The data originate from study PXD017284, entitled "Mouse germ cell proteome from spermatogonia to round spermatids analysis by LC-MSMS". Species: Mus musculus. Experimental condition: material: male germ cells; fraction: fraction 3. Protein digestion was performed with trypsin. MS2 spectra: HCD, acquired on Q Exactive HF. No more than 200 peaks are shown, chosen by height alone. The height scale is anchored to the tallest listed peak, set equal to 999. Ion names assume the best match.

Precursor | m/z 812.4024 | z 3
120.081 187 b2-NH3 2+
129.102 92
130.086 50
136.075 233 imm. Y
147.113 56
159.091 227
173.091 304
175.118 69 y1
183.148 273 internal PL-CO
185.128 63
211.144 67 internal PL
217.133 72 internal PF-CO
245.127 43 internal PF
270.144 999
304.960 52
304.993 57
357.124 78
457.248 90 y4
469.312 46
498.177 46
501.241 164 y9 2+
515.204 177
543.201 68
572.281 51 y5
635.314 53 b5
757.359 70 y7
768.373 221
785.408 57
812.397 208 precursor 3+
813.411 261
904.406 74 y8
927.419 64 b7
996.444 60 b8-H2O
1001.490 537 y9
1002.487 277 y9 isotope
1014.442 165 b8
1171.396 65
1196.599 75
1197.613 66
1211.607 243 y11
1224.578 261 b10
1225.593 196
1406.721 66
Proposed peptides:
1. RVYESYESPLPIPFGQDQGPR - very likely, 90%
PTMs: none | Chemical formula: C110H163N29O34 | Calculated mass: 2434.1917 Da | Precursor error: -2.6 ppm | Share of listed intensity explained: 50% | Cleavages seen: 10 of 20 | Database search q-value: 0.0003 | Protein match: tRNA-splicing endonuclease subunit Sen2 (Tsen2, Q6P7W5) | Organism: Mus musculus | Observed mass: 2434.185 Da | Order not shown by the fragments: R1-S5, Y6-E7, P9-L10, P11-I12, G15-Q16, Q18-P20